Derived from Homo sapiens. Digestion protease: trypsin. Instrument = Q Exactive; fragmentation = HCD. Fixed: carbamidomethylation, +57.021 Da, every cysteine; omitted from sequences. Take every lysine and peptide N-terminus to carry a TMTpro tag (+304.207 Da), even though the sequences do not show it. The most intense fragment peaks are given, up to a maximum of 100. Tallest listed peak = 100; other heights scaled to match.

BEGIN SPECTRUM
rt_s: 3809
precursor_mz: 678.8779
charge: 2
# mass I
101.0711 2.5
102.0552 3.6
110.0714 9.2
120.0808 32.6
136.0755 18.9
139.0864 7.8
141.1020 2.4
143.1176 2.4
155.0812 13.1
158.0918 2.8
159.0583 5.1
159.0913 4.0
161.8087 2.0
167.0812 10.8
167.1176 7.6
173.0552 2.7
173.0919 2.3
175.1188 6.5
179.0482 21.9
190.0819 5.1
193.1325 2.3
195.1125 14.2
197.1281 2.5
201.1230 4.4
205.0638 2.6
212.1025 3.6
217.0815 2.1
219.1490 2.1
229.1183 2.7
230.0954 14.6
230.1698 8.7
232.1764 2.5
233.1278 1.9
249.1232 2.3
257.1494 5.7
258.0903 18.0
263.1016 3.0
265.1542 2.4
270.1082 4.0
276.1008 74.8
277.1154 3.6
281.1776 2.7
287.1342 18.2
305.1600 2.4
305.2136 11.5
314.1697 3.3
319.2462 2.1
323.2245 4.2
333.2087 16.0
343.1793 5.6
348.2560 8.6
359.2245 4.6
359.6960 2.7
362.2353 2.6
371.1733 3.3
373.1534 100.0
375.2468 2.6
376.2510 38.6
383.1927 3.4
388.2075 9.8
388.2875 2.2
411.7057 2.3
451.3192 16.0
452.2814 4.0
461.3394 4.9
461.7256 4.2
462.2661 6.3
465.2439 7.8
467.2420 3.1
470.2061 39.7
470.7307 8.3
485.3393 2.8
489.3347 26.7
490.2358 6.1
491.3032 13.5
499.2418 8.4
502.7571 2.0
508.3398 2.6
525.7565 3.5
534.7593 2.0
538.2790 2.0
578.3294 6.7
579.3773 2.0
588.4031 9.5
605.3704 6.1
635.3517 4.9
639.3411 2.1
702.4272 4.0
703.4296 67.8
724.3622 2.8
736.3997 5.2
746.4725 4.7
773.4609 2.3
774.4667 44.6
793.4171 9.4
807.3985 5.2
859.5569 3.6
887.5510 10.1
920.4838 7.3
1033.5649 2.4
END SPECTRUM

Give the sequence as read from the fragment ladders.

Precursor at m/z 678.8779 and 2+, hence neutral mass 1355.741 Da.

Stepping through the y ions from the C-terminus, beginning from water plus a proton (19.018):
y1 179.0482: +160.0304 = C(+57.02)
y2 276.1008: +97.0526 = P
y3 373.1534: +97.0526 = P
y4 470.2061: +97.0527 = P
What remains between the final y ion and the whole peptide (MH+)? 886.54 = residues left unassigned

b ladder from the N-terminus, baseline proton = 1.007:
b1 376.2510: +375.2437 = A with the terminal +304.21
b2 489.3347: +113.0837 = L/I
b3 588.4031: +99.0684 = V
b4 703.4296: +115.0265 = D
b5 774.4667: +71.0371 = A
b6 887.5510: +113.0843 = L/I

The matched peptide is AIVDALPPPC, calculated mass 1355.744 Da. The mass differences alone cannot distinguish L from I.

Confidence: near certain, 99%
Ions assigned:
167.1176,int PP-CO
179.0482,y1
195.1125,int PP
258.0903,y2-H2O
276.1008,y2
305.2136,cleaved tag
348.2560,a1
373.1534,y3
376.2510,b1
461.3394,a2
470.2061,y4
489.3347,b2
588.4031,b3
703.4296,b4
746.4725,a5
774.4667,b5
859.5569,a6
887.5510,b6